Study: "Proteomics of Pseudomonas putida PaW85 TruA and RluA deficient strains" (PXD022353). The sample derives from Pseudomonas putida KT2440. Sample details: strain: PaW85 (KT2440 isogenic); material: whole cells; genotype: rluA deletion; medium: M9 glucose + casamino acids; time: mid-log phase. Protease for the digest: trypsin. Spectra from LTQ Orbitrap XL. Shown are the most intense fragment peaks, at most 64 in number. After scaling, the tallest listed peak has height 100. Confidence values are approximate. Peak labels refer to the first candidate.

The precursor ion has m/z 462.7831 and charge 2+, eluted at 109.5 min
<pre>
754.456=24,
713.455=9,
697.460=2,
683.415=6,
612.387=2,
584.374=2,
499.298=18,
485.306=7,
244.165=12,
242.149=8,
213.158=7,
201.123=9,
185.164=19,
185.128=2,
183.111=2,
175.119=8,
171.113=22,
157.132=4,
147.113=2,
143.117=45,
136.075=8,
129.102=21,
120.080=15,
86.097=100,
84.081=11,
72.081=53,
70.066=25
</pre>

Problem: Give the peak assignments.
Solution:
y1 175.119
y4 499.298
y5 612.387
y6 683.415
y7 754.456
b2 171.113
b3 242.149
a2 143.117
int. AL-CO 157.132
int. AL 185.128
immonium P 70.066
immonium V 72.081
immonium L/I 86.097

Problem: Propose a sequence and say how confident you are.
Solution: AVAALPNLR
Conf.: 99%

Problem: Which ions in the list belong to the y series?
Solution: y1, y4, y5, y6 and y7.

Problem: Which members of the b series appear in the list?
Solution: b2 and b3.

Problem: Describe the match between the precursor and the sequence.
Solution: m/z calculated: 462.7849. Resulting error: -3.9 ppm.

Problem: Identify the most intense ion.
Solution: Ion: immonium L/I. m/z: 86.097. Corresponds to the immonium ion of leucine or isoleucine.